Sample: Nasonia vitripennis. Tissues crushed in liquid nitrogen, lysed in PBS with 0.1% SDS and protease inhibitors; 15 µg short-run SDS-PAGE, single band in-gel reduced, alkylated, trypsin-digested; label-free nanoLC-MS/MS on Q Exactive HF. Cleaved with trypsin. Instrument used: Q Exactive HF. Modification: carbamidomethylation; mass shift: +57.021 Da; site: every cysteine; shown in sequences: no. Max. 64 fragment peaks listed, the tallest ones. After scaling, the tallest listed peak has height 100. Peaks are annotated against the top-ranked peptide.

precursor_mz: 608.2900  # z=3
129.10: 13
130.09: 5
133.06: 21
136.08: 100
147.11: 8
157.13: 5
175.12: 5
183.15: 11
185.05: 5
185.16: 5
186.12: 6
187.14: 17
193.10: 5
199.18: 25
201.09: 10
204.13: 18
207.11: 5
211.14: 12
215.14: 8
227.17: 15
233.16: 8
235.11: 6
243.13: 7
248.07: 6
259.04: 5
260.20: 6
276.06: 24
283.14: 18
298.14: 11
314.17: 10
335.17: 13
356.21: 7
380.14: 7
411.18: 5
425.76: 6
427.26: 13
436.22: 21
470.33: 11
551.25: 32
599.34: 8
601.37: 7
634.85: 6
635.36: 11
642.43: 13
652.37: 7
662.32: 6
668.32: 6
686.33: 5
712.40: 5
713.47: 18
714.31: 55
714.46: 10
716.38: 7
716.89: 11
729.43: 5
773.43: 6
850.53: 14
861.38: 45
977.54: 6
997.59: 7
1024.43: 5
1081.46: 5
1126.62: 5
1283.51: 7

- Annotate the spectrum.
  m/z 147.11: y1
m/z 204.13: y2
m/z 335.17: y3
m/z 436.22: y4
m/z 551.25: y5
m/z 714.31: y6
m/z 861.38: y7
m/z 1024.43: y8
m/z 1081.46: y9
m/z 1283.51: y11
m/z 227.17: b2
m/z 356.21: b3
m/z 427.26: b4
m/z 129.10: y1-H2O
m/z 130.09: y1-NH3
m/z 186.12: y2-H2O
m/z 199.18: a2
m/z 201.09: EA internal
m/z 215.14: LE-CO internal
m/z 243.13: LE internal
m/z 314.17: LEA internal
m/z 380.14: YDT internal
m/z 136.08: Imm-Y

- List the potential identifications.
  1. ILEAIDSGYFYDTMGK, 0.99

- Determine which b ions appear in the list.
  b2, b3 and b4.

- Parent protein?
  Uncharacterized protein (100118531, A0A7M6UVR8), residues 346 to 361 (other genes whose proteins hold it: 1).

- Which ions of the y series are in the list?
  y1, y2, y3, y4, y5, y6, y7, y8, y9 and y11.

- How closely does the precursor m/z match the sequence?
  theoretical_mz=608.2904; error=-0.7 ppm.